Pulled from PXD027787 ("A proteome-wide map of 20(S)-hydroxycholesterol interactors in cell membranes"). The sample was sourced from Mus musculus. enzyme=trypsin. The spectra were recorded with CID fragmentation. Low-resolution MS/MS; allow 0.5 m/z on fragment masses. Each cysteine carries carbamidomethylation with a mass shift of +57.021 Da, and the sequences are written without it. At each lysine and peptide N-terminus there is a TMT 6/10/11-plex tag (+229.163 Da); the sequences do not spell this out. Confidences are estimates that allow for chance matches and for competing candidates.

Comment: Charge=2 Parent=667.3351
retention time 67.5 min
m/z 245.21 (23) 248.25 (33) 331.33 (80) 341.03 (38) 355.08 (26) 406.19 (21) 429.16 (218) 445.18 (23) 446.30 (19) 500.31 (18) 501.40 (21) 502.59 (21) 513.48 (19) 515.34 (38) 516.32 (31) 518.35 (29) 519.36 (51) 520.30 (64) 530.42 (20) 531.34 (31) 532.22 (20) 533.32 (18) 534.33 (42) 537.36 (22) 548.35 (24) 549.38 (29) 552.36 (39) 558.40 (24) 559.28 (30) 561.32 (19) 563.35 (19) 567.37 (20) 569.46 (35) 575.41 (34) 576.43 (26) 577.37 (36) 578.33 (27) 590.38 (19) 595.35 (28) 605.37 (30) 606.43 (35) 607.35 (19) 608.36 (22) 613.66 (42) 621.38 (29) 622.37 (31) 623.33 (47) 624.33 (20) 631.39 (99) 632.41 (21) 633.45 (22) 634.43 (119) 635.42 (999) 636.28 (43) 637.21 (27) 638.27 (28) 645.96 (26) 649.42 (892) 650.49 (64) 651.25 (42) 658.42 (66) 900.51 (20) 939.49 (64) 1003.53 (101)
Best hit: GM(ox)PVEEDVGR, probability 0.90
Share of listed intensity explained: 11%
Bond coverage: 3 of 9
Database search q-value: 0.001
From protein: Sodium-coupled neutral amino acid transporter 7 (Slc38a7, Q8BWH0)
Location: 357-366
Stretches of unproven order: G1-P3, V4-E5, E6-D7, V8-R10
What each peak is:
331.33,y3
429.16,y4-NH3
531.34,b3
558.40,y5-NH3
575.41,y5
1003.53,b7